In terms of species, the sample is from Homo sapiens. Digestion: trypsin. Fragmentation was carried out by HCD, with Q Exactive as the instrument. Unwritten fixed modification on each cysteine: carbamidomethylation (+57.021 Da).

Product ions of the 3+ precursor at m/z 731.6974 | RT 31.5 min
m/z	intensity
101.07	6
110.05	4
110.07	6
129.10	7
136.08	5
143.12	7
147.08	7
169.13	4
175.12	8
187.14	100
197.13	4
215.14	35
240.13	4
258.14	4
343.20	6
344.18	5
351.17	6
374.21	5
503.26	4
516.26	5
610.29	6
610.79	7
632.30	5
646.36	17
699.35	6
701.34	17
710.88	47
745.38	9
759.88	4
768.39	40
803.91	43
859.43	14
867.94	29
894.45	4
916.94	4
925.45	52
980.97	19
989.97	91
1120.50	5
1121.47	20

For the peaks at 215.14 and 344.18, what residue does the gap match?
Gap: 129.04 | Match: glutamate (E) | Residue mass: 129.04

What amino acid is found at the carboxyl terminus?
Arginine, i.e. R.

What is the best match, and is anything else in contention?
TLEDQAN[Deamidated]EYRVKLEEAQR (99%)

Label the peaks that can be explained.
imm. Q	101.07
imm. Y	136.08
y1	175.12
a2	187.14
b2-H2O	197.13
b2	215.14
b3	344.18
y3	374.21
y4	503.26
y5	632.30
y10²⁺	646.36
y11²⁺	710.88
y6	745.38
y12-NH3²⁺	759.88
y12²⁺	768.39
y13²⁺	803.91
y14-NH3²⁺	859.43
y14²⁺	867.94
y15-NH3²⁺	916.94
y15²⁺	925.45
y16-H2O²⁺	980.97
y16²⁺	989.97

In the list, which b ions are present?
b2 and b3.